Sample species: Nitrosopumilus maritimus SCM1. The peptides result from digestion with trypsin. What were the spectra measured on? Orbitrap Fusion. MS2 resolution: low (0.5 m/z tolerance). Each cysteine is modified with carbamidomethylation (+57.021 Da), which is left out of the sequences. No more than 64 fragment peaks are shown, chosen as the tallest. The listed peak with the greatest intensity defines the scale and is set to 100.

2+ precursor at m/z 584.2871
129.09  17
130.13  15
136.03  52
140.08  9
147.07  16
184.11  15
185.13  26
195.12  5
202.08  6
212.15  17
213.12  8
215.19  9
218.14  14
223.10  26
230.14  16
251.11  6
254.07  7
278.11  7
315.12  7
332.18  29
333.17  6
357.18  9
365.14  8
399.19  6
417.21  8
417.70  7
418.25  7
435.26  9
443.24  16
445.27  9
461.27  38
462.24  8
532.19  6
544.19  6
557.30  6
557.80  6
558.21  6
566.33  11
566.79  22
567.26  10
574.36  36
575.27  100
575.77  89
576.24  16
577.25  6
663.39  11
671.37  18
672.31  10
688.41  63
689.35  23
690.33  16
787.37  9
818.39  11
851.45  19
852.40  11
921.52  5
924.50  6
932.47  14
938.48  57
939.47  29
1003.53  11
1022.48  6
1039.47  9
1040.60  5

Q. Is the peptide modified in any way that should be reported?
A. No.

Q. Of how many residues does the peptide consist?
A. It contains 10 residues.

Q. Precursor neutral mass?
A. That works out to 1166.560 Da: (m/z − 1.00728) × 2.

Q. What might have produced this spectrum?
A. QTSYNLENAK (secure, 99%)

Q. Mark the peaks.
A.
575.27 → prec-18(2+)
688.41 → y(6)
938.48 → y(8)
136.03 → imm. Y
461.27 → y(4)
574.36 → y(5)
939.47 → y(8) iso1
332.18 → y(3)
851.45 → y(7)
671.37 → y(6)-17
212.15 → b(2)-18
129.09 → y(1)-18
147.07 → y(1)
230.14 → b(2)
443.24 → y(4)-18
932.47 → b(8)-18
218.14 → y(2)
1003.53 → b(9)-18
818.39 → b(7)-18
852.40 → y(7) iso1
566.33 → a(5)
672.31 → y(6)-17 iso1
1039.47 → y(9)
417.21 → y(7)-18(2+)
315.12 → y(3)-17
202.08 → a(2)
557.30 → y(5)-17
1022.48 → y(9)-17
921.52 → y(8)-17
1040.60 → y(9) iso1

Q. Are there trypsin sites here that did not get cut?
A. Missed sites: 0.

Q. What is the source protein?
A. ParB-like partition protein (Nmar_1331, A9A2I8), residues 90 to 99.

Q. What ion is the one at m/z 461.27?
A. What appears at m/z 461.27 is y(4), namely the last 4 residues (ENAK), charge 1+.